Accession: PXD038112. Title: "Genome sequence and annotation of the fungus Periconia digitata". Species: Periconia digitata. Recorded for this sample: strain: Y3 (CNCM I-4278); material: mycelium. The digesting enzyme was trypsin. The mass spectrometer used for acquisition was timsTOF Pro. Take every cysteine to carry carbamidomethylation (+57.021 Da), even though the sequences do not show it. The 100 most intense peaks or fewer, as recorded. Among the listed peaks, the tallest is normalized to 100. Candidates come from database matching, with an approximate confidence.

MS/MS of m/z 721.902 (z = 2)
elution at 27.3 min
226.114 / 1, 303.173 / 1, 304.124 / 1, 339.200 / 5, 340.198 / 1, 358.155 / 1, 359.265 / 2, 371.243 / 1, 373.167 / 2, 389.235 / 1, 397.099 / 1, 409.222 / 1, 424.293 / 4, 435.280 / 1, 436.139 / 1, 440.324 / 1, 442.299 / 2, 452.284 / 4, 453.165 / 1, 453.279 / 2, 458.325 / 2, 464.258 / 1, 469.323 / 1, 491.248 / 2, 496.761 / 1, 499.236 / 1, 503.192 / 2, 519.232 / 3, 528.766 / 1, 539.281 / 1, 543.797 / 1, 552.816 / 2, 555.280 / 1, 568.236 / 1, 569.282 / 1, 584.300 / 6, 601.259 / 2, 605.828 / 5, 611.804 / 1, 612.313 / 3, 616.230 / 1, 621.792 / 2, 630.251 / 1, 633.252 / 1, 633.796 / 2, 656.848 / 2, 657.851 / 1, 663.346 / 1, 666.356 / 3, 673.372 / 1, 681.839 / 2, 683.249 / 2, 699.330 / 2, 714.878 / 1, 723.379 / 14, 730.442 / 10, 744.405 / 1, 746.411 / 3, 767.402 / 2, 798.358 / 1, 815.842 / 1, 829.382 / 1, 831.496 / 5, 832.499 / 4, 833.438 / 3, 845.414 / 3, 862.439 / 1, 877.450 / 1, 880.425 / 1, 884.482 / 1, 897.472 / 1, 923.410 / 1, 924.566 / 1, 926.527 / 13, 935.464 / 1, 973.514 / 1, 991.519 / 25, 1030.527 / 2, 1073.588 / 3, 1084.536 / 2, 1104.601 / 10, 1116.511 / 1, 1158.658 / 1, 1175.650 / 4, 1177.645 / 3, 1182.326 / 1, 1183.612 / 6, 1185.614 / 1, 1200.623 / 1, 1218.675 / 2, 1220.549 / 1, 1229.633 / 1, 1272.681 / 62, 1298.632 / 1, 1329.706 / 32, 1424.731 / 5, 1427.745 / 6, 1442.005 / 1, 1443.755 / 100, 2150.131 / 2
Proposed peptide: IGPAICTGNTVVIK - 99%
Molecular formula: C63H111N17O19S
Bond coverage: 10 of 13
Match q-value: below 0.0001
Source protein: aldehyde dehydrogenase (NAD(+)) (PDIGIT_LOCUS9962, A0A9W4UIK8)
Protein positions: 221-234
Stretches of unproven order: G8-T10, I13-K14
Fragment ions: 339.200: b4; 359.265: y3; 440.324: y4-H2O; 452.284: b5; 458.325: y4; 543.797: y10-H2O^2; 552.816: y10^2; 612.313: b6; 656.848: y13-NH3^2; 730.442: y7; 831.496: y8; 832.499: y8+i; 973.514: y9-H2O; 991.519: y9; 1084.536: b11; 1104.601: y10; 1175.650: y11; 1183.612: b12; 1272.681: y12; 1329.706: y13